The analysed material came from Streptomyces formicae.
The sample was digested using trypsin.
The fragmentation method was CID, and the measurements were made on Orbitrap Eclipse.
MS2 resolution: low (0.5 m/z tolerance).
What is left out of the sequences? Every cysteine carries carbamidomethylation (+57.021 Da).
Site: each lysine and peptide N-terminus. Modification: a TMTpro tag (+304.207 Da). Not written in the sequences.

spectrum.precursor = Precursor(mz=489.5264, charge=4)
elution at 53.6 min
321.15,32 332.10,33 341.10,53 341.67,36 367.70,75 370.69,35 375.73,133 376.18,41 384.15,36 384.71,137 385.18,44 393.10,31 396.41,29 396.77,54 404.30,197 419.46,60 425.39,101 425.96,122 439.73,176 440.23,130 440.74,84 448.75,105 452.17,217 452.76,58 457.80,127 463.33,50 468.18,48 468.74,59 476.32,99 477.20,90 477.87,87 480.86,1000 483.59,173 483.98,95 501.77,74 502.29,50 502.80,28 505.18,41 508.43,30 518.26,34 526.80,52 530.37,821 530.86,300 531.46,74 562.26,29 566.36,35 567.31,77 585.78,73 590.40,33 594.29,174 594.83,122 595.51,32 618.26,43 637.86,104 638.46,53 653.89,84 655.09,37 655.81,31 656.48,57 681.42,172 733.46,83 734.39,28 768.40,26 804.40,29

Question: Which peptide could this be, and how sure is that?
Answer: VYNSQGVSIHDK (prob. 0.99)

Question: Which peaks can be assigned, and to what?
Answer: 404.30 [b1], 530.37 [y7 2+], 566.36 [y2], 567.31 [b2], 594.29 [y8 2+], 637.86 [y9 2+], 681.42 [b3], 768.40 [b4]

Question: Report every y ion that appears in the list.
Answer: y2, y7, y8 and y9.

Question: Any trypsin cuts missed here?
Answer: It has none.

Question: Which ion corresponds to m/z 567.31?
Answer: The ion b2 gives the peak at m/z 567.31; it corresponds to the first 2 residues (VY), charge 1+.